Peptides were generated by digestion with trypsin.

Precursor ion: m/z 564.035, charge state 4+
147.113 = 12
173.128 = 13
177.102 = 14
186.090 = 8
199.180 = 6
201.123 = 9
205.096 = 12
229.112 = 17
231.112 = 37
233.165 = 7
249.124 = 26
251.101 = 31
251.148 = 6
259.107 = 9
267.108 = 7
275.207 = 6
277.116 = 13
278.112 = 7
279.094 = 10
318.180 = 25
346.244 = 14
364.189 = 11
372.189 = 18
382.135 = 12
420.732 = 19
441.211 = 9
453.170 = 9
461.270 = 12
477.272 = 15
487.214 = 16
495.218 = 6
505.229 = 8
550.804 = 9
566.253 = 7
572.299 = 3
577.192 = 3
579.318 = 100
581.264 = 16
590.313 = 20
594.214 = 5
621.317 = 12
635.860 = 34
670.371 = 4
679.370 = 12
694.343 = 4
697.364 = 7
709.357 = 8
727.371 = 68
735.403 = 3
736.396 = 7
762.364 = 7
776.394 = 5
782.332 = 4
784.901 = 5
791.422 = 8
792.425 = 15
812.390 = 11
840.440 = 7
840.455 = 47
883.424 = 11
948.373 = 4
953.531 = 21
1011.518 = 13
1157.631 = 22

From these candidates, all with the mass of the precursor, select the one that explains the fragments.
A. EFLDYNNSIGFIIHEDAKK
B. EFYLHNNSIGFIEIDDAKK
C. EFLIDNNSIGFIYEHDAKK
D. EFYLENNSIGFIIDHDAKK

A = EFLDYNNSIGFIIHEDAKK. The counts of b and y ions that match are 20 for A, 5 for B, 7 for C and 5 for D.

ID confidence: 0.99
Fragment matches: [(579.318, "y10²⁺"), (727.371, "y6"), (840.455, "y7"), (635.860, "y11²⁺"), (251.101, "int. DY-CO"), (249.124, "a2"), (318.180, "int. IGF"), (1157.631, "y10"), (953.531, "y8"), (590.313, "y5"), (420.732, "y7²⁺"), (372.189, "b3-H2O"), (487.214, "b4-H2O"), (477.272, "y8²⁺"), (177.102, "int. GF-CO"), (346.244, "y3"), (277.116, "b2"), (173.128, "int. SI-CO"), (461.270, "y4"), (147.113, "y1"), (679.370, "y12²⁺"), (382.135, "int. HED"), (205.096, "int. GF"), (364.189, "y6²⁺"), (279.094, "int. DY"), (550.804, "y9²⁺"), (453.170, "int. HEDA"), (259.107, "b2-H2O"), (201.123, "int. SI"), (709.357, "y6-H2O"), (505.229, "b4"), (736.396, "y13²⁺"), (278.112, "int. YN"), (267.108, "int. HE"), (275.207, "y2"), (495.218, "int. IHED"), (251.148, "int. IH"), (784.901, "y14-NH3²⁺"), (670.371, "y12-H2O²⁺"), (782.332, "b6"), (572.299, "y5-H2O")]